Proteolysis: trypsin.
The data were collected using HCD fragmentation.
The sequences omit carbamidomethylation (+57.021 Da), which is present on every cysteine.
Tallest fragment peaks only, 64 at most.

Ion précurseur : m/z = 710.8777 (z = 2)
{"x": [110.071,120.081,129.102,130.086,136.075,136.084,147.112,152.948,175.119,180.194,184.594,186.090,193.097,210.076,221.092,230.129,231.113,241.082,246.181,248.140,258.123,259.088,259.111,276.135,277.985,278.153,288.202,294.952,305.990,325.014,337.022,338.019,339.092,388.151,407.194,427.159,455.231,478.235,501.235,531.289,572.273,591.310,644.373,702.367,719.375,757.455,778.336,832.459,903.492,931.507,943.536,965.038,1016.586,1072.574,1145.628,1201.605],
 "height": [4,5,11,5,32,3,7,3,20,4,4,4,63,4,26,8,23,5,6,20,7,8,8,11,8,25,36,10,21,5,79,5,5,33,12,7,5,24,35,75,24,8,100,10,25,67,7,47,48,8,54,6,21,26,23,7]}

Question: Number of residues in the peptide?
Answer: Peptide length = 12 residues.

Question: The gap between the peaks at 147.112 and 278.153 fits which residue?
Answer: Gap 131.041: methionine (M), residue mass 131.040.

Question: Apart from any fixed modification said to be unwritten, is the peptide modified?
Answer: No.

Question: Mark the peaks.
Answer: {"147.11": "y1 +K", "278.15": "y2 +M", "407.19": "y3 +E", "478.24": "y4 +A", "591.31": "y5 +L", "719.38": "y6 +Q", "832.46": "y7 +L", "903.49": "y8 +A", "1016.59": "y9 +L", "1145.63": "y10 +E", "276.14": "b2 +QF", "943.54": "b8", "129.10": "y1-H2O", "130.09": "y1-NH3", "258.12": "b2-H2O", "259.11": "b2-NH3", "388.15": "b3-NH3", "501.24": "b4-NH3", "572.27": "b5-NH3", "248.14": "a2", "702.37": "prec-NH3++", "120.08": "imm. F"}

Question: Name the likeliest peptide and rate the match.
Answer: QFELALQLAEMK
Probability: 0.99
Runners-up: none

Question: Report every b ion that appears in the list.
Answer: b2 and b8.

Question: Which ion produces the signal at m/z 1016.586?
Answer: m/z 1016.586 represents y9, namely the last 9 residues (LALQLAEMK), charge 1+.